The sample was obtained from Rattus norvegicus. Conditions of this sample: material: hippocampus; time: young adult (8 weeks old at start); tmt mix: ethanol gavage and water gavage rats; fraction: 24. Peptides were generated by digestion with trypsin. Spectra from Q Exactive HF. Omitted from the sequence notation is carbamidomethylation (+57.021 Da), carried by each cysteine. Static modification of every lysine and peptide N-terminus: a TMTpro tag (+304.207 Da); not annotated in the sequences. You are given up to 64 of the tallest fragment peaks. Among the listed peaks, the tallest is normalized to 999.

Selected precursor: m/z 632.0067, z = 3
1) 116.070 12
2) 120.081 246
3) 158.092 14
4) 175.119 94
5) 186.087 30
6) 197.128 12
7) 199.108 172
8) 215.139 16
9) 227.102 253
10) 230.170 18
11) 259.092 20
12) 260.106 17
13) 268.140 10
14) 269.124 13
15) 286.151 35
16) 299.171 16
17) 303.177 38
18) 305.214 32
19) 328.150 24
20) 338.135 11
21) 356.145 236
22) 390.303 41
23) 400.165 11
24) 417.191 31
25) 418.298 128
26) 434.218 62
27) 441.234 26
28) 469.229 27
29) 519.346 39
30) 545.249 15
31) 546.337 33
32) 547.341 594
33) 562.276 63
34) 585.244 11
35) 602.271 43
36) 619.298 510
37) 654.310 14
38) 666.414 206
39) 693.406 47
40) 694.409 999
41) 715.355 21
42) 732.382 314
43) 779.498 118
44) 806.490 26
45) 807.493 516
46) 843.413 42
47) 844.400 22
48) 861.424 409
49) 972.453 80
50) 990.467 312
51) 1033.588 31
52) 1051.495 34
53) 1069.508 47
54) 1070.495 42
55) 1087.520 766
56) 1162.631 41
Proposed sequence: LEFLPEEIGQMQR (very strong)
Modified residues: only the fixed ones; Theoretical neutral mass: 1892.9991 Da; Error: -0.4 ppm; Bond coverage: 12 of 12; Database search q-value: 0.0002; Order taken from the database: none
Fragment assignments: 175.119 is y1, 303.177 is y2, 434.218 is y3, 562.276 is y4, 619.298 is y5, 732.382 is y6, 861.424 is y7, 990.467 is y8, 1087.520 is y9, 418.298 is b1, 547.341 is b2, 694.409 is b3, 807.493 is b4, 1033.588 is b6, 1162.631 is b7, 158.092 is y1-NH3, 286.151 is y2-NH3, 417.191 is y3-NH3, 545.249 is y4-NH3, 602.271 is y5-NH3, 715.355 is y6-NH3, 843.413 is y7-H2O, 844.400 is y7-NH3, 972.453 is y8-H2O, 1069.508 is y9-H2O, 1070.495 is y9-NH3, 390.303 is a1, 519.346 is a2, 666.414 is a3, 779.498 is a4, 186.087 is int(GQ), 199.108 is int(PE-CO), 227.102 is int(PE), 259.092 is int(EE), 260.106 is int(QM), 299.171 is int(IGQ), 338.135 is int(PEE-H2O), 356.145 is int(PEE), 469.229 is int(LPEE), 654.310 is int(PEEIGQ), 120.081 is F immonium, 305.214 is cleaved tag